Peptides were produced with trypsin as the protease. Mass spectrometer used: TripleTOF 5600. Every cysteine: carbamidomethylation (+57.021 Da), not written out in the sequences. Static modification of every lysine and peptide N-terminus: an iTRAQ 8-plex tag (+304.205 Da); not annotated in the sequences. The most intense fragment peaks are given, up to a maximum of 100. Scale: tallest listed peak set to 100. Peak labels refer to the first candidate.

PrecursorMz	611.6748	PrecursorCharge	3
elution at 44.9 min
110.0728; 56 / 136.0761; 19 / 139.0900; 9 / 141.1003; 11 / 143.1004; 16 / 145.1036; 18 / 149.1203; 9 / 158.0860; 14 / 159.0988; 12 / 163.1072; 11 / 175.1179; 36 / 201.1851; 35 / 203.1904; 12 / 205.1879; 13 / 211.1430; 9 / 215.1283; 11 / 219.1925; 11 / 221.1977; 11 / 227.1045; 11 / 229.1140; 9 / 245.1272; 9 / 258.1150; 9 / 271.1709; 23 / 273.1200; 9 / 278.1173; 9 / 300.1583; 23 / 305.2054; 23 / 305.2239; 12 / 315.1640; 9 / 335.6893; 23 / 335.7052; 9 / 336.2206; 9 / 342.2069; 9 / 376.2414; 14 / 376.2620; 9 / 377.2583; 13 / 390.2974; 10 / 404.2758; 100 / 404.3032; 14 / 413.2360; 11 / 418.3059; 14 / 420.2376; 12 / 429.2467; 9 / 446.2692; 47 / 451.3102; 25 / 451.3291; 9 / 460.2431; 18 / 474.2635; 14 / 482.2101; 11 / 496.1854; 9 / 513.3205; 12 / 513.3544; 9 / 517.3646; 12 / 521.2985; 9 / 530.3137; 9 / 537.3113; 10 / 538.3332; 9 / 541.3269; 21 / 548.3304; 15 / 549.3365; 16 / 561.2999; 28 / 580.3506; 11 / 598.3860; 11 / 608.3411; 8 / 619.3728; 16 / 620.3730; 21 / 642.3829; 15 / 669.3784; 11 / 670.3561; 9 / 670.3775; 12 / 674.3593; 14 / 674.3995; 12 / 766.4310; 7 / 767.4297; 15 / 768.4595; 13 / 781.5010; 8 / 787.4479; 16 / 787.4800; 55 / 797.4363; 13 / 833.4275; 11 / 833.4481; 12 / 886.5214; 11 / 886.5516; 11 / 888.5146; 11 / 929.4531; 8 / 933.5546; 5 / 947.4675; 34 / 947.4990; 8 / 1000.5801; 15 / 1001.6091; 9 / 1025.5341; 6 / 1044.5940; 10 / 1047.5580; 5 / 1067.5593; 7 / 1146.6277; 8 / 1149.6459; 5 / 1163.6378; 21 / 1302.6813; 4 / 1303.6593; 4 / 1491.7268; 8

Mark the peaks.
m/z 175.1179: y1 +R
m/z 446.2692: y4 +ALS
m/z 561.2999: y5 +D
m/z 787.4800: y7 +LL
m/z 886.5214: y8 +V
m/z 1000.5801: y9 +N
m/z 1163.6378: y10 +Y
m/z 404.2758: b1 +V
m/z 541.3269: b2 +H
m/z 271.1709: b2^2
m/z 670.3775: b3 +E
m/z 335.6893: b3^2
m/z 833.4481: b4 +Y
m/z 947.4990: b5 +N
m/z 245.1272: y2-17
m/z 429.2467: y4-17
m/z 215.1283: y4-17^2
m/z 1146.6277: y10-17
m/z 513.3544: a2
m/z 642.3829: a3
m/z 413.2360: internal-LLDA
m/z 110.0728: immonium H
m/z 136.0761: immonium Y

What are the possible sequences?
  VHEYNVLLDALSR (99%)